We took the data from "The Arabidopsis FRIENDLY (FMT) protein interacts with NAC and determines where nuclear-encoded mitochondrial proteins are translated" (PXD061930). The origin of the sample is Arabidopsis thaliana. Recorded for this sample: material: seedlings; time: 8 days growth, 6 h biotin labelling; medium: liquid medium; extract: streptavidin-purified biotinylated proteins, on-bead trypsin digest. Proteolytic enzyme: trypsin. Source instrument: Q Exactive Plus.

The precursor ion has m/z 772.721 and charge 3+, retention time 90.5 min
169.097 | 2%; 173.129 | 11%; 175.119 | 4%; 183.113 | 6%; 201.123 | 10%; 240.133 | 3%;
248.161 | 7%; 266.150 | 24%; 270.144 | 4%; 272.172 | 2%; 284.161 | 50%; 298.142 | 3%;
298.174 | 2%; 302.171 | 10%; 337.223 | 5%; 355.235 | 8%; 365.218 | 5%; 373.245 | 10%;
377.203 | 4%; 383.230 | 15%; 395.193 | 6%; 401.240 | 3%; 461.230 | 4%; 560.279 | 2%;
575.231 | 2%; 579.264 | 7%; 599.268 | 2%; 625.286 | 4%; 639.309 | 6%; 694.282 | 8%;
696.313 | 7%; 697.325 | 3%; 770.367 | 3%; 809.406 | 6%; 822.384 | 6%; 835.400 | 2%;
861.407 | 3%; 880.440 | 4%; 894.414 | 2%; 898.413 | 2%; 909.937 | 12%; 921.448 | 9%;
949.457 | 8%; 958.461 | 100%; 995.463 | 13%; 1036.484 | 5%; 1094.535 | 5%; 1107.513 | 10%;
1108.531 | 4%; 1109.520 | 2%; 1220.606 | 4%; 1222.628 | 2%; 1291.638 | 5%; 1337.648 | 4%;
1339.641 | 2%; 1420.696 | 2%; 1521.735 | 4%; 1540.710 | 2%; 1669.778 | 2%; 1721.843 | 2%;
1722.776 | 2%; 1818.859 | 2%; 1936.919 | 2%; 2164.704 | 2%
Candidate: LSTVPPAETEAIADVKDSDETK, probability 99%
Chemical formula: C98H162N24O40
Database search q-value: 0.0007
Neutral mass: 2315.141 Da
Identified fragments: y2 248.161, y3 377.203, y5 579.264, y7 822.384, y8 921.448, y8 2+ 461.230, y9 1036.484, y10 1107.513, y11 1220.606, y12 1291.638, y14 1521.735, y16 2+ 861.407, y17 1818.859, y17 2+ 909.937, y18 2+ 958.461, b2 201.123, b3 302.171, b4 401.240, y18-H2O 2+ 949.457, b2-H2O 183.113, b3-H2O 284.161, b4-H2O 383.230, a2 173.129, a4 373.245, PA internal 169.097, PPA internal 266.150, PAE internal 298.142, TVP internal 298.174, VPPA internal 365.218, PPAE internal 395.193, PAETEA internal 599.268, PPAETE internal 625.286